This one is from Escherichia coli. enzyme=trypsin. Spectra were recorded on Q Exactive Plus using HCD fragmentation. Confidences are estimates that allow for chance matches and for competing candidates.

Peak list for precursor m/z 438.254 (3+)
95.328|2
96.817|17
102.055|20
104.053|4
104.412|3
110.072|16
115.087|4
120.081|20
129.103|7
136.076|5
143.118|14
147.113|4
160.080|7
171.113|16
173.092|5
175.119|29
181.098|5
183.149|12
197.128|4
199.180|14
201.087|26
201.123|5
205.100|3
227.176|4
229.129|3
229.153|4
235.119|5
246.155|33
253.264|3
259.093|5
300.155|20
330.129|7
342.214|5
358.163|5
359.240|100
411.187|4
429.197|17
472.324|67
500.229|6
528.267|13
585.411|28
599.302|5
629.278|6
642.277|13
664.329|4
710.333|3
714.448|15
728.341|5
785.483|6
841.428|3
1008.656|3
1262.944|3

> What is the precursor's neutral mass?
1311.740 Da, which is the difference m/z − 1.00728 multiplied by 3.

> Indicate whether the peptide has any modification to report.
Nope.

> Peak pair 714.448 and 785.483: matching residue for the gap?
A gap of 71.035 fits alanine (A), residue mass 71.037.

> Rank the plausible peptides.
VAEEVAELLLAR (99%)

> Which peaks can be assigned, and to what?
102.055 is immonium E, 143.118 is a2, 171.113 is b2, 173.092 is internal-AE-CO, 175.119 is y1, 199.180 is internal-LL-CO, 201.087 is internal-AE, 227.176 is internal-LL, 229.129 is y2-NH3, 246.155 is y2, 259.093 is internal-EE, 300.155 is b3, 330.129 is internal-AEE, 342.214 is y3-NH3, 358.163 is internal-EEV, 359.240 is y3, 411.187 is b4-H2O, 429.197 is b4, 472.324 is y4, 528.267 is b5, 585.411 is y5, 599.302 is b6, 710.333 is b7-H2O, 714.448 is y6, 728.341 is b7, 785.483 is y7, 841.428 is b8

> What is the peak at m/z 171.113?
Peak at m/z 171.113, assigned b2: the first 2 residues (VA), charge 1+.

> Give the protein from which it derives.
Dihydroneopterin aldolase (folB, P0AC16), residues 75 to 86.